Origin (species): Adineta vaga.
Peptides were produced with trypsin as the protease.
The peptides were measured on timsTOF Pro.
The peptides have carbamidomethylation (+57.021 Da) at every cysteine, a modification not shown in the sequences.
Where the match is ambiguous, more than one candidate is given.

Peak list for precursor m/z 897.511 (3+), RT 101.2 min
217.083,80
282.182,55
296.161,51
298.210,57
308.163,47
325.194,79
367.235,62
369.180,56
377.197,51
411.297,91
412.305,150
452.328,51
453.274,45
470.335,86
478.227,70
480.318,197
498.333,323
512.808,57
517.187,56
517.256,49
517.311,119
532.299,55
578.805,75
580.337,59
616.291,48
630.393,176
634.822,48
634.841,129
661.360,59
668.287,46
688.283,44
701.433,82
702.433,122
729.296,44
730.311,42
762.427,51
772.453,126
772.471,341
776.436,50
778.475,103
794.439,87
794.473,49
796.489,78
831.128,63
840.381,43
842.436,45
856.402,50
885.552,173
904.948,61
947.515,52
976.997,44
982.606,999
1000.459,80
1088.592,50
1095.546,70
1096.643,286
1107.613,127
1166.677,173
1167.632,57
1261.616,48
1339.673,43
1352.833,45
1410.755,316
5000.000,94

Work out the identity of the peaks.
517.311 y5, 630.393 y6, 701.433 y7, 772.471 y8, 885.552 y9, 982.606 y10, 1096.643 y11, 776.436 y16(2+), 298.210 b3, 411.297 b4, 498.333 b5, 796.489 b8, 1410.755 b14, 1088.592 y22-17(2+), 480.318 b5-18, 778.475 b8-18, 470.335 a5, 282.182 internal PIA

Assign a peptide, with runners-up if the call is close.
#1 ALLLSLGQEVDEAALANPIAALAALSR (confidence 99%)

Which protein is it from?
HECT-type E3 ubiquitin transferase (JYZ213_LOCUS19605, A0A814LRF8, Adineta steineri), residues 2941 to 2967 (shared; other genes: 6).

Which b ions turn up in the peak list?
b3, b4, b5, b8 and b14.